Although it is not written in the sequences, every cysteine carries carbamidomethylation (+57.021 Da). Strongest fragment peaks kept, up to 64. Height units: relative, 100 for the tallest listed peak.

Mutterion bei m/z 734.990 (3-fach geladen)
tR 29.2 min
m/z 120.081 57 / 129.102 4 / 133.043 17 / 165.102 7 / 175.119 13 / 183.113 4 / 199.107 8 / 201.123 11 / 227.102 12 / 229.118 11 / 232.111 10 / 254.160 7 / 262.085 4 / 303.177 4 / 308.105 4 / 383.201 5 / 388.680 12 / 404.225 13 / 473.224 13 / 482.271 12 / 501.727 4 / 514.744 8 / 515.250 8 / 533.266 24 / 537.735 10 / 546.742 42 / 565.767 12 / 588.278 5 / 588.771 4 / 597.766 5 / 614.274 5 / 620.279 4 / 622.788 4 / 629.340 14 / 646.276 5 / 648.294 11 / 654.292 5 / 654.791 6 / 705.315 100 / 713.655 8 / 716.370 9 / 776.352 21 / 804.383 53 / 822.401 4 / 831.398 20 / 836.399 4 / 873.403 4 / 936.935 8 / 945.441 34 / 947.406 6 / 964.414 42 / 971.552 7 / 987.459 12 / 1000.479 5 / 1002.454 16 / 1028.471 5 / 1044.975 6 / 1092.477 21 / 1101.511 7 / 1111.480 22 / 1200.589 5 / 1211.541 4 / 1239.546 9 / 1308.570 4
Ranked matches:
- RPEVFSDNM(ox)FCVGDETQR, 99%
Modified residues: oxidation on M9
Formula: C91H139N27O33S2
Monoisotopic mass: 2201.9470 Da
Cleavages seen: 16 of 17
Taxon: Homo sapiens
Matched peaks: 705.32 y(6), 120.08 imm F, 804.38 y(7), 546.74 b(9) 2+, 964.41 y(8), 945.44 b(8), 533.27 y(4), 1111.48 y(9), 1092.48 b(9), 831.40 b(7), 133.04 imm C(cam), 629.34 b(5), 473.22 b(8) 2+, 175.12 y(1), 404.23 y(3), 227.10 int PE, 482.27 b(4), 648.29 y(5), 537.74 b(9)-H2O 2+, 1239.55 b(10), 716.37 b(6), 199.11 int PE-CO, 713.66 parent-CH4SO 3+, 254.16 b(2), 383.20 b(3), 1028.47 b(9)-CH4SO, 262.09 int NM(ox), 308.11 int FC, 303.18 y(2), 1308.57 y(11)-CH4SO, 620.28 b(10) 2+
Looks chimeric with: LDTGGDLSRGEVPEPLCACR/3 at m/z 734.68, with 229.12 b(2), 776.35 y(6), 1002.45 y(8), 1101.51 b(11), 1200.59 b(12)

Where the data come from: The sample was prepared from Homo sapiens. Experimental condition: material: urine; clinical group: healthy; extract: protein fraction (ultrafiltration retentate, digested); fraction: fraction 6; method: LC-MS/MS, Q Exactive. Fragmentation = HCD.